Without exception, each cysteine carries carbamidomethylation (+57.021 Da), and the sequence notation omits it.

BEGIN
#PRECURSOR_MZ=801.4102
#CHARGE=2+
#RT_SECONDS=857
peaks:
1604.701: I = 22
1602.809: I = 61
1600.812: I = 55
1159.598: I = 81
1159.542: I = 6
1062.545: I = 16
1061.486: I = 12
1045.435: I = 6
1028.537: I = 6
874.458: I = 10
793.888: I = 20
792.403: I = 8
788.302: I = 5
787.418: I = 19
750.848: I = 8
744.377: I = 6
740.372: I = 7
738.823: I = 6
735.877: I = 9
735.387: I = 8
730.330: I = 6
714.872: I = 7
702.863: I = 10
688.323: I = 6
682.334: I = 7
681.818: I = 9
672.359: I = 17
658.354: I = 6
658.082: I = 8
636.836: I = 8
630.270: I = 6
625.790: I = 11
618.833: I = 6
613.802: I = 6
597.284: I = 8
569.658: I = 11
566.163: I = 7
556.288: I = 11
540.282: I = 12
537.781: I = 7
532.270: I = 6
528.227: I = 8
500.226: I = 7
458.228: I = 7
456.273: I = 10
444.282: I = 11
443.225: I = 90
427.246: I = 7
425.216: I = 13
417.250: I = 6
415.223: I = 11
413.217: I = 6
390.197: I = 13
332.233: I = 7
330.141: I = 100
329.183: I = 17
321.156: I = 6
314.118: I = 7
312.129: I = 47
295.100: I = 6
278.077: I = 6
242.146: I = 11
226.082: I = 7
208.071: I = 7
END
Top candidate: NSQLPSTSEQILER
ID confidence: secure, 99%
Could also be: n/a
Modifications: none | Calculated mass: 1600.8057 Da | Backbone bonds with an ion: 7 of 13 | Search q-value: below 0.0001 | Order not fixed by the main ion series: S2-Q3, S6-T7, E9-I11, L12-R14
Explained peaks: b3 at 330.141, b4 at 443.225, y10 at 1159.598, b3-18 at 312.129, y6 at 787.418, internal-SQL at 329.183, y9 at 1062.545, b4-18 at 425.216, b5 at 540.282, y7 at 874.458, y13-17^2+ at 735.877, y11^2+ at 636.836, p-18^2+ at 792.403, y13-18^2+ at 735.387, internal-SEQI at 458.228, y3 at 417.250, y13^2+ at 744.377, internal-PSTSEQ at 630.270

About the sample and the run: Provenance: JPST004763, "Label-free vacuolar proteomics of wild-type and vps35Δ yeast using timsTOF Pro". Derived from Saccharomyces cerevisiae. Enzymatic digestion was performed using trypsin. The instrument used was timsTOF Pro.